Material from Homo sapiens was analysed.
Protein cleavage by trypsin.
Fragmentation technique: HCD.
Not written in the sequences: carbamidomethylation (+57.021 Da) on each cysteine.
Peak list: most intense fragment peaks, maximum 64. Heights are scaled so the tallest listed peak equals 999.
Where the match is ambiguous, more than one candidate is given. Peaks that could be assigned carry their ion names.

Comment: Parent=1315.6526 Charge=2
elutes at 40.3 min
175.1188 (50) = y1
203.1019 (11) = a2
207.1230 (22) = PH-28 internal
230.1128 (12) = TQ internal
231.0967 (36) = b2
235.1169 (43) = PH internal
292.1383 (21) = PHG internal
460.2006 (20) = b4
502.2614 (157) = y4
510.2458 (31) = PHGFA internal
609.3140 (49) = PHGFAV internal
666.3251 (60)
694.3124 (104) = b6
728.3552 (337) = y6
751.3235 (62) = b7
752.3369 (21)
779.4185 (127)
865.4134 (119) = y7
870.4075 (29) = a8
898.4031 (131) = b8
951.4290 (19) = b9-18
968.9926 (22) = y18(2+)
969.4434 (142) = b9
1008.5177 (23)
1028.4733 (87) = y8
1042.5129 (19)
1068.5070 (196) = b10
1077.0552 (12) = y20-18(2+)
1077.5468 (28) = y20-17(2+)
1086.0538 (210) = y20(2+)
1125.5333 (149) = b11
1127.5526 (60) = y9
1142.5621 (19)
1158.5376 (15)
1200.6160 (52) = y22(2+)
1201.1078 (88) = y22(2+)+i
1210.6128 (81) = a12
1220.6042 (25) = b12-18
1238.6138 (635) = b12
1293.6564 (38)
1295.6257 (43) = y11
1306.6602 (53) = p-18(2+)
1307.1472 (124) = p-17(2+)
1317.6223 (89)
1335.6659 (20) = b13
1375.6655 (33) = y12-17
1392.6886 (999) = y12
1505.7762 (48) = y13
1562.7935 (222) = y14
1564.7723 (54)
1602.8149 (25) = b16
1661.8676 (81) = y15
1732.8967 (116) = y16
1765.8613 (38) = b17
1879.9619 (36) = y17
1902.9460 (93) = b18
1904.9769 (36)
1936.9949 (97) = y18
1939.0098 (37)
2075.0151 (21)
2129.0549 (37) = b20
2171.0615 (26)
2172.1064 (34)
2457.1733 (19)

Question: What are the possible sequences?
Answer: TETQPHGFAVGIPPAVYHPEPTER - near certain

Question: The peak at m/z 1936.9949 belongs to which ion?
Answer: Peak m/z 1936.9949 -> y18: the last 18 residues (GFAVGIPPAVYHPEPTER), charge 1+.